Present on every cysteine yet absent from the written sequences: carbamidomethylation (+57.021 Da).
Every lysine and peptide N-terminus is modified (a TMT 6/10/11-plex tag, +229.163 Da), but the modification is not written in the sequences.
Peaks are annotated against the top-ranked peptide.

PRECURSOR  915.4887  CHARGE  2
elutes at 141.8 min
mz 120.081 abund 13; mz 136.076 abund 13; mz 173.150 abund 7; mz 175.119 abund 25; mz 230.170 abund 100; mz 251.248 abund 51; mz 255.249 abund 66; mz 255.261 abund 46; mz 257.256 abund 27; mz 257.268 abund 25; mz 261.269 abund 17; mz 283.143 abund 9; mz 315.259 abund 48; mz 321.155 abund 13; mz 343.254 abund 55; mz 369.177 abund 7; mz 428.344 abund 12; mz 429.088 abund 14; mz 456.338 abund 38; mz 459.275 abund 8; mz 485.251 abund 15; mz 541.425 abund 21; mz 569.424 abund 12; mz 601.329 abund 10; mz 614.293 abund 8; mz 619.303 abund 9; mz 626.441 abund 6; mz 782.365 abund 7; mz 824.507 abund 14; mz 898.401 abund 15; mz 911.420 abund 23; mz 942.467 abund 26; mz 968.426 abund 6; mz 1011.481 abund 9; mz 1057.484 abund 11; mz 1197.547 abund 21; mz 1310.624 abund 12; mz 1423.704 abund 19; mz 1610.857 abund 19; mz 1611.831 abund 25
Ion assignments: 175.119 = y1; 485.251 = y3; 614.293 = y4; 942.467 = y8; 343.254 = b1; 456.338 = b2; 569.424 = b3; 626.441 = b4; 321.155 = y2-17; 1197.547 = y11-64; 824.507 = b6-64; 315.259 = a1; 428.344 = a2; 541.425 = a3; 120.081 = imm(F); 136.076 = imm(Y); 230.170 = intact tag
Suggested sequence: IIIGM(ox)DVAASEFYR
Match confidence: 99%
Mods: oxidation on M5
Formula: C80[13C]4H133N18[15N]O24S
Theoretical neutral mass: 1828.9596 Da
Matched intensity: 50%
Observed mass: 1828.963 Da

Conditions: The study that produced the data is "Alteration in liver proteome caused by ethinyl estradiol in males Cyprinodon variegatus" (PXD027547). Organism of origin: Cyprinodon variegatus. For digestion, trypsin was used. Acquired on LTQ Orbitrap Elite.